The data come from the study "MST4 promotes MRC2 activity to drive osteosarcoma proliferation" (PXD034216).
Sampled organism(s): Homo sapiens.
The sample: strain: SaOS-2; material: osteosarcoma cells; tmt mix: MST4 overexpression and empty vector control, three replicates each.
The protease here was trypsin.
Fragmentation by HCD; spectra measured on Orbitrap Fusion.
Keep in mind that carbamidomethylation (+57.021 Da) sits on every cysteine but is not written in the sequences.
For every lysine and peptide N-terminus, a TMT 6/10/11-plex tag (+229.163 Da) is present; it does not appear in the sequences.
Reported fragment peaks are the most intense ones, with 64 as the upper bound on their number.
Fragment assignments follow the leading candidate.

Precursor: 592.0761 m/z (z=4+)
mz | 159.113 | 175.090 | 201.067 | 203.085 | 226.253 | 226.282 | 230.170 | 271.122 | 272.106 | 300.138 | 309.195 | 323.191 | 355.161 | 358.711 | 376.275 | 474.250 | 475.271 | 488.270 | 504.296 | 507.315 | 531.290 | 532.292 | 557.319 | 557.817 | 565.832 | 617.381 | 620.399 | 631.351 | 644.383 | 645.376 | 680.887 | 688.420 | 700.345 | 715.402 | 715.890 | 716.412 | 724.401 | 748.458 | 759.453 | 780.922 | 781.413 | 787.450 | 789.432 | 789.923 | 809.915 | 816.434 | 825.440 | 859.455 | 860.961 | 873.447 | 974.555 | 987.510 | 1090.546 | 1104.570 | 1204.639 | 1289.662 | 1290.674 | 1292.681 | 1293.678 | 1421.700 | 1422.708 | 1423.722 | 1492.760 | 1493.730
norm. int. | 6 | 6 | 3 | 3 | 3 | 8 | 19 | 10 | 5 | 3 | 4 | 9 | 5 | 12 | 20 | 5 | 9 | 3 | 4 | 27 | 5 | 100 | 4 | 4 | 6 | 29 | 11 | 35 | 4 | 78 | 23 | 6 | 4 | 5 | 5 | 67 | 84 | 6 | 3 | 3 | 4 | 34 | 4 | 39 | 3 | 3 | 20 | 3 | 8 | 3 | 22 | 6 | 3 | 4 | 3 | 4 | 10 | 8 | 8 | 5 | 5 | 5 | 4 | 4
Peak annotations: 532.292 = b4 | 724.401 = y10²⁺ | 645.376 = b5 | 716.412 = b6 | 789.923 = y11²⁺ | 631.351 = y8²⁺ | 787.450 = b7 | 617.381 = a5 | 507.315 = y2 | 680.887 = y9²⁺ | 974.555 = y6 | 376.275 = y1 | 825.440 = y12²⁺ | 230.170 = tag ion | 620.399 = y3 | 475.271 = b3 | 860.961 = y13²⁺ | 748.458 = y4 | 565.832 = y7²⁺ | 987.510 = b9-H2O | 175.090 = internal AM-CO | 688.420 = a6 | 715.890 = y10-NH3²⁺ | 355.161 = internal PEQ | 474.250 = internal SVMR | 715.402 = y10-H2O²⁺ | 504.296 = a4 | 557.817 = y7-NH3²⁺+i | 781.413 = y11-NH3²⁺ | 557.319 = y7-NH3²⁺ | 780.922 = y11-H2O²⁺ | 759.453 = a7 | 873.447 = b15²⁺ | 203.085 = internal AM | 816.434 = y12-H2O²⁺
What it could be:
1. SGTGIAAMSVMRPEQIMK 0.99
Modified residues: only the fixed ones
Molecular formula: C95[13C]8H179N25[15N]2O29S3
Mass error: +0.8 ppm
Bonds covered: 14 of 17
Source protein: V-type proton ATPase 16 kDa proteolipid subunit c (ATP6V0C, P27449)
Order not shown by the fragments: S1-T3, P13-E14